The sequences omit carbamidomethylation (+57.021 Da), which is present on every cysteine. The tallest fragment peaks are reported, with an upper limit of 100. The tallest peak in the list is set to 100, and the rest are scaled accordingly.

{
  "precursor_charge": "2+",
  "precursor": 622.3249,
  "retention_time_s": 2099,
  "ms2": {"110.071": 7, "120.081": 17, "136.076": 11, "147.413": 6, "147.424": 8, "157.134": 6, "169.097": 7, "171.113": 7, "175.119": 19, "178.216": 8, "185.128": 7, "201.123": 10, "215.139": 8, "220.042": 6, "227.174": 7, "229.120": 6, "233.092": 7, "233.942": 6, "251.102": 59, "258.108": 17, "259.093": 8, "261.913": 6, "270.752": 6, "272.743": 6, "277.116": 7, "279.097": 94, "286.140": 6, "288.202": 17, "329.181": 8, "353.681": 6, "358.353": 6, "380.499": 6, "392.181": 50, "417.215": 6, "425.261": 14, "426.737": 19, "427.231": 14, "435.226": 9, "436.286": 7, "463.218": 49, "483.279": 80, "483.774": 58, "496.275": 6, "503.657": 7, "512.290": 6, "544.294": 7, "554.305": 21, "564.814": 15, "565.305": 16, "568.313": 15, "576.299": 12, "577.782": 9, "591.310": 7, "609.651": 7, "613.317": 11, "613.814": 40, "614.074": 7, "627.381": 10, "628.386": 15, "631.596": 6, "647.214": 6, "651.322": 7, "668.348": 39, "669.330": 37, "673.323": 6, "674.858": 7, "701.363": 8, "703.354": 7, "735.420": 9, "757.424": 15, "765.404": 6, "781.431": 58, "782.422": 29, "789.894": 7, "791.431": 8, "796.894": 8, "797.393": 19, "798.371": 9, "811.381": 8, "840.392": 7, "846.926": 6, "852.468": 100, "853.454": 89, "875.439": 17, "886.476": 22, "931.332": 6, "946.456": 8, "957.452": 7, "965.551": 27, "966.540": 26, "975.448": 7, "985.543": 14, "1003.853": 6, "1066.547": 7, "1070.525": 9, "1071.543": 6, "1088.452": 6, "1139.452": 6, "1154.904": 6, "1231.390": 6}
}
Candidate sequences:
#1 DYIALNEHLR | confident
PTMs: none | Precursor mass error: -0.4 ppm | Share of listed intensity explained: 48% | Measured neutral mass: 1242.635 Da | Order taken from the database: none
Annotation:
ion	m/z
imm(H)	110.071
imm(Y)	136.076
internal IA-CO	157.134
y(1)	175.119
internal IA	185.128
a(2)	251.102
b(2)	279.097
y(2)	288.202
b(3)	392.181
y(3)	425.261
y(7) 2+	426.737
a(4)	435.226
b(4)	463.218
y(8) 2+	483.279
y(4)	554.305
y(9) 2+	564.814
b(5)	576.299
precursor-H2O 2+	613.317
precursor-NH3 2+	613.814
y(5)-NH3	651.322
y(5)	668.348
b(6)-NH3	673.323
y(6)	781.431
y(7)	852.468
y(8)	965.551

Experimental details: Experimental condition: run type: standard. Fragmentation = HCD. The peptides are synthetic standards.